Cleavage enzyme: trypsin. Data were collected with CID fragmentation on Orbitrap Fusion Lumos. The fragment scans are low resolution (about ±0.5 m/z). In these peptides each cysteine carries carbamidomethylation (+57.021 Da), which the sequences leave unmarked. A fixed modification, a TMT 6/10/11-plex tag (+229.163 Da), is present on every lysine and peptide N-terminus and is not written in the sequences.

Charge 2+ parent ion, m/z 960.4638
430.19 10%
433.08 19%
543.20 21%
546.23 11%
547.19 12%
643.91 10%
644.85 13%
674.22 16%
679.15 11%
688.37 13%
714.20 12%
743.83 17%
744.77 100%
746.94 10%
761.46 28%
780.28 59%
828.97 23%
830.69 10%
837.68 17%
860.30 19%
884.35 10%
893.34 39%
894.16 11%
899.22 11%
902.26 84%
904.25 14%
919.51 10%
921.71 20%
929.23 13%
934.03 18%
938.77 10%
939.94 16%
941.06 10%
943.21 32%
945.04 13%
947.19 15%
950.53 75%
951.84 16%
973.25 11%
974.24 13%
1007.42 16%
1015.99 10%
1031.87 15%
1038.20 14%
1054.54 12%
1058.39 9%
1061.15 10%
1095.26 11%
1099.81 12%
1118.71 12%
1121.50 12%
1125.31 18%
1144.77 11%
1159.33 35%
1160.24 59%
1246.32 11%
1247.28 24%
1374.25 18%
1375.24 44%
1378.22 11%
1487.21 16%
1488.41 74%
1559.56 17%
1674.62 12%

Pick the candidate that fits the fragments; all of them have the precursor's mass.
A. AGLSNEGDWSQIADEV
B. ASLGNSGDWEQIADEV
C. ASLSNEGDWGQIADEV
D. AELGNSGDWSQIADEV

D (AELGNSGDWSQIADEV). Matching the b and y ions to the spectrum gives 9 for A, 5 for B, 5 for C and 12 for D.

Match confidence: 99%
Marked peaks: y4 at 433.08; y5 +I at 546.23; y6 +Q at 674.22; y7 +S at 761.46; y8 +W at 947.19; b2 +AE at 430.19; b3 +L at 543.20; b5 +GN at 714.20; b8 +SGD at 973.25; b9 +W at 1159.33; b10 +S at 1246.32